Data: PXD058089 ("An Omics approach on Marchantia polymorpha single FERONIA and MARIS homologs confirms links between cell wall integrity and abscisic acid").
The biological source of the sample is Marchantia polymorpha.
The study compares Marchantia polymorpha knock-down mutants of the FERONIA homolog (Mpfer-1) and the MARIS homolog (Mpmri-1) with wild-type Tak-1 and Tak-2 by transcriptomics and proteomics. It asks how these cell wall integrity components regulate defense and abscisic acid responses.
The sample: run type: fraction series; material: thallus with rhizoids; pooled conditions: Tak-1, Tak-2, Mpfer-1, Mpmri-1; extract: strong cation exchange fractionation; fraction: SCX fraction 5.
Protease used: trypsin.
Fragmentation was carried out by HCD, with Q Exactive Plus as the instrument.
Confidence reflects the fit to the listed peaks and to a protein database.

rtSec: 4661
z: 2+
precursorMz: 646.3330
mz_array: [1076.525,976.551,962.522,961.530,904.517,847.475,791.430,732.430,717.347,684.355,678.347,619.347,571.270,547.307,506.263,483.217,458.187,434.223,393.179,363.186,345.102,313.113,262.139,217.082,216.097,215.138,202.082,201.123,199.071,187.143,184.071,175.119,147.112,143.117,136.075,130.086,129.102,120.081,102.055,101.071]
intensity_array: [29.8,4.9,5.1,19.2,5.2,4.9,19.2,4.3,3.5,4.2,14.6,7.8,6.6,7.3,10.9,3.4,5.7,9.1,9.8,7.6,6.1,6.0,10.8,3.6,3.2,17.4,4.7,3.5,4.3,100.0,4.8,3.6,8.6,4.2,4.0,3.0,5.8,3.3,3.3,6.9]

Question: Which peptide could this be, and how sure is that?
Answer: GGSEGLLMLATDK
Est. probability: 99%

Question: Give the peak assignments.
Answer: y(7) 791.430 | y(9) 961.530 | y(6) 678.347 | y(2) 262.139 | y(4) 434.223 | y(1) 147.112 | y(3) 363.186 | y(5) 547.307 | b(4)-18 313.113 | y(1)-18 129.102 | y(8) 904.517 | b(3)-18 184.071 | b(3) 202.082 | b(6)-18 483.217 | imm E 102.055 | y(1)-17 130.086

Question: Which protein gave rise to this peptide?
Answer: L-ascorbate peroxidase (AXG93_4773s1240, A0A176WKK7), residues 268 to 280.

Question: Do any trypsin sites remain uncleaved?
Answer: None.